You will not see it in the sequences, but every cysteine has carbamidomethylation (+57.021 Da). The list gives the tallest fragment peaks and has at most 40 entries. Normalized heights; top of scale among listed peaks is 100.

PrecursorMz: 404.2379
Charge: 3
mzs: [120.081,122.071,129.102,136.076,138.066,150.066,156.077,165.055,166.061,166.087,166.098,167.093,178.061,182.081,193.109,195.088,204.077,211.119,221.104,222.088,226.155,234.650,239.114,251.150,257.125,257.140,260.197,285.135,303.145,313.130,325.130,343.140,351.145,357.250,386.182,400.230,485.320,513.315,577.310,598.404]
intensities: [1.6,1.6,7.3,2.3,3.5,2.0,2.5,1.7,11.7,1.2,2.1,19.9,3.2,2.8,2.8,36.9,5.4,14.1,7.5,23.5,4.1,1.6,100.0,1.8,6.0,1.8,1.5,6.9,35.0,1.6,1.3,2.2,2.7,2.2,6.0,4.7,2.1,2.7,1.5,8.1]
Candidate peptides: {"KLHQSLM(+15.99)PKL": 0.60}
Measured neutral mass: 1209.692 Da
Peak annotations: 357.25 [y3], 577.31 [b5-17], 260.20 [y2]

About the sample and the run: The sample under study is from Caenorhabditis elegans. Enzymatic digestion was performed using chymotrypsin.